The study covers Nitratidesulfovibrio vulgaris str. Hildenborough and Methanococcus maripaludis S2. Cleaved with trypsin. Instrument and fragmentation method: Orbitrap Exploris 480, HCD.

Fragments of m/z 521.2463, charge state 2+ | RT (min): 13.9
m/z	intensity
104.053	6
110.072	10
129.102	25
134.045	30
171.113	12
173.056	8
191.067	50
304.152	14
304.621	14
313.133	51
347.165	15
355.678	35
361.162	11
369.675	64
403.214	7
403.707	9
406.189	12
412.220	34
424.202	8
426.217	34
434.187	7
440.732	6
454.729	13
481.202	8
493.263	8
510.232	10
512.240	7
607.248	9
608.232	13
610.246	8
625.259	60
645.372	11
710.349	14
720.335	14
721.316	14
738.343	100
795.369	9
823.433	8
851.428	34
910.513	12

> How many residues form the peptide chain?
The peptide has 9 residues.

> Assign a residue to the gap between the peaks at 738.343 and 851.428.
The separation is 113.085, consistent with leucine or isoleucine (L/I) at residue mass 113.084.

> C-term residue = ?
Aspartate, symbol D.

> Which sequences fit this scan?
#1 KEDHDLLGD, 0.99

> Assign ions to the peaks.
110.072,imm H
134.045,y(1)
171.113,internal-LG
173.056,y(2)-18
191.067,y(2)
304.152,y(3)
304.621,b(5)-17^2
313.133,b(5)^2
361.162,b(6)-17^2
369.675,b(6)^2
426.217,b(7)^2
454.729,b(8)^2
481.202,internal-DHDL
510.232,b(4)
512.240,precursor-18^2
607.248,b(5)-18
608.232,b(5)-17
625.259,b(5)
710.349,a(6)
720.335,b(6)-18
721.316,b(6)-17
738.343,b(6)
823.433,a(7)
851.428,b(7)

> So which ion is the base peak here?
For m/z 738.343, the assignment is b(6): the first 6 residues (KEDHDL), charge 1+.

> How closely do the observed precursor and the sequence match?
The m/z calculates to 521.2460, so the error is +0.6 ppm.

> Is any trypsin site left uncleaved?
1, namely after K1.